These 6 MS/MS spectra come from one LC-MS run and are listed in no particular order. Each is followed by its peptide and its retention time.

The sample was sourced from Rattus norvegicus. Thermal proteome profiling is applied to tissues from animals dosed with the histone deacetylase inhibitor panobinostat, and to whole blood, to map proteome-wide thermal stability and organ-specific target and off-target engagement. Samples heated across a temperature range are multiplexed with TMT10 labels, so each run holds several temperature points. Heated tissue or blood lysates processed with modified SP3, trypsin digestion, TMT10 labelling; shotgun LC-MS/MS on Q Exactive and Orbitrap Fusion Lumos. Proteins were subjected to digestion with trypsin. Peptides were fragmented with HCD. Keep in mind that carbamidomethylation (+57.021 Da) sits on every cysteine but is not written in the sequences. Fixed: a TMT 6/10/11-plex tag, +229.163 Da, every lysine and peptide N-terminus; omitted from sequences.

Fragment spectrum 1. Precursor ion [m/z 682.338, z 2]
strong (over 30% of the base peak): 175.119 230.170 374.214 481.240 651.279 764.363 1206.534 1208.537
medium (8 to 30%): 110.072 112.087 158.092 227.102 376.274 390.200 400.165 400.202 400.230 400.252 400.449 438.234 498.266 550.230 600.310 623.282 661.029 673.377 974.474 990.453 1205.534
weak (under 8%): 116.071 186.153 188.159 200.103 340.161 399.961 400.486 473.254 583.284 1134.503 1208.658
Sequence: CCTLPEAQR, very strong
Annotated peaks:
175.12 y1
374.21 y3
600.31 y5
974.47 y8
390.20 b1
550.23 b2
651.28 b3
764.36 b4
990.45 b6
158.09 y1-NH3
583.28 y5-NH3
623.28 a3
200.10 internal-AQ
227.10 internal-PE
112.09 Imm-R-NH3
230.17 cleaved tag
RT: 25.0 min

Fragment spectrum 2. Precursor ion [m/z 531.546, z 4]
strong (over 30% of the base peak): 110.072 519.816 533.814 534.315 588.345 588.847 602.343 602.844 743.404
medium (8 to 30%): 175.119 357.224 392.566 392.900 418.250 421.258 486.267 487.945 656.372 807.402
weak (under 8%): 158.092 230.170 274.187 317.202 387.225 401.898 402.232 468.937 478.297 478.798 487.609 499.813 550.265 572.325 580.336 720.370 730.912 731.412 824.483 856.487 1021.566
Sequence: STPGLRPQHLSGLEM[Oxidation]VR, very strong
Annotated peaks:
175.12 y1
274.19 y2
550.27 y4
720.37 y6
807.40 y7
317.20 b1
418.25 b2
572.33 b4
421.26 b6++
533.81 b8++
602.34 b9++
401.90 b9+++
730.91 b12++
487.61 b12+++
158.09 y1-NH3
357.22 y3-CH4SO
486.27 y4-CH4SO
656.37 y6-CH4SO
743.40 y7-CH4SO
856.49 y8-CH4SO
824.48 b6-NH3
110.07 Imm-H
230.17 cleaved tag
402.23 b9+++ 13C
534.32 b8++ 13C
602.84 b9++ 13C
731.41 b12++ 13C
RT: 34.4 min

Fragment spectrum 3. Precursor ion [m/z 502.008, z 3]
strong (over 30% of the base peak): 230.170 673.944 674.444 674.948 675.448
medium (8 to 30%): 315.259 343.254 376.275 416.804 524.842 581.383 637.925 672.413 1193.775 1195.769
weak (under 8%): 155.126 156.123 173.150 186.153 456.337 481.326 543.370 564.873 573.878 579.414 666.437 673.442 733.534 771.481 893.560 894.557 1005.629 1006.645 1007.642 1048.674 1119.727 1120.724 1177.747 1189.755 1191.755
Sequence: LLSEVKK, very strong
Annotated peaks:
376.28 y1
733.53 y2
416.80 y3++
481.33 y4++
1048.67 y5
524.84 y5++
581.38 y6++
343.25 b1
456.34 b2
543.37 b3
672.41 b4
771.48 b5
564.87 b6++
315.26 a1
230.17 cleaved tag
RT: 44.6 min

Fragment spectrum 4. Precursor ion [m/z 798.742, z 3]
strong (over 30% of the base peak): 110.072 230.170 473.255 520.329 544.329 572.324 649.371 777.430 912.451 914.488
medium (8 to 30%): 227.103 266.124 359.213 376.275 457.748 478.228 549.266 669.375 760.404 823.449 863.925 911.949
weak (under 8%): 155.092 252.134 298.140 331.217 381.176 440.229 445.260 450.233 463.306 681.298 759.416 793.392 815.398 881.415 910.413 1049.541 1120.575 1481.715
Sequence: ENVPPGPEACSIHQEGSK, very strong
Annotated peaks:
376.28 y1
463.31 y2
520.33 y3
649.37 y4
777.43 y5
914.49 y6
457.75 y6++
911.95 y15++
359.21 b1
473.26 b2
572.32 b3
669.38 b4
823.45 b6
1049.54 b8
1120.58 b9
759.42 y5-H2O
760.40 y5-NH3
331.22 a1
445.26 a2
544.33 a3
227.10 internal-PE
252.13 internal-PPG
266.12 internal-HQ
298.14 internal-PEA
381.18 internal-PGPE
478.23 internal-PPGPE
549.27 internal-PPGPEA
110.07 Imm-H
230.17 cleaved tag
RT: 28.7 min

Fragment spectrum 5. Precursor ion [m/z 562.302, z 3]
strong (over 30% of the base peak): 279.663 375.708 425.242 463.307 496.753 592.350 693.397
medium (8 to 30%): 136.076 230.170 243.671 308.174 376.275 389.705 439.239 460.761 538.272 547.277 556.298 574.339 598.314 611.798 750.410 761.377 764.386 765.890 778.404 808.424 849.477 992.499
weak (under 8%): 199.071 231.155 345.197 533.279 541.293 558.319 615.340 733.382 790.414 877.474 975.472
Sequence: RGDGYVDTESK, very strong
Annotated peaks:
376.28 y1
463.31 y2
592.35 y3
693.40 y4
808.42 y5
558.32 b3
279.66 b3++
615.34 b4
308.17 b4++
778.40 b5
389.71 b5++
877.47 b6
439.24 b6++
992.50 b7
496.75 b7++
547.28 b8++
611.80 b9++
574.34 y3-H2O
790.41 y5-H2O
541.29 b3-NH3
598.31 b4-NH3
761.38 b5-NH3
975.47 b7-NH3
538.27 b8-H2O++
750.41 a5
849.48 a6
556.30 p-H2O+++
136.08 Imm-Y
230.17 cleaved tag
RT: 23.1 min

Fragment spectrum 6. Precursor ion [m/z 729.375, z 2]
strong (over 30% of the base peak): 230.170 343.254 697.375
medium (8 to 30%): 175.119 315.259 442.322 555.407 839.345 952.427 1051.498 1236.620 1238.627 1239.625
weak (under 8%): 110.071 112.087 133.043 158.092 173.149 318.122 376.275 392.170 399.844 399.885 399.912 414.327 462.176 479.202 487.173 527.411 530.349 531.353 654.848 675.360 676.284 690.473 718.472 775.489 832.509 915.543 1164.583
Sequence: LVIYGGM[Oxidation]SGCR, very strong
Annotated peaks:
175.12 y1
392.17 y3
479.20 y4
343.25 b1
442.32 b2
555.41 b3
718.47 b4
775.49 b5
832.51 b6
158.09 y1-NH3
318.12 y2-NH3
462.18 y4-NH3
676.28 y7-CH4SO
839.35 y8-CH4SO
952.43 y9-CH4SO
1051.50 y10-CH4SO
915.54 b7-CH4SO
315.26 a1
414.33 a2
527.41 a3
690.47 a4
697.38 p-CH4SO++
112.09 Imm-R-NH3
133.04 Imm-C(cam)
230.17 cleaved tag
RT: 41.4 min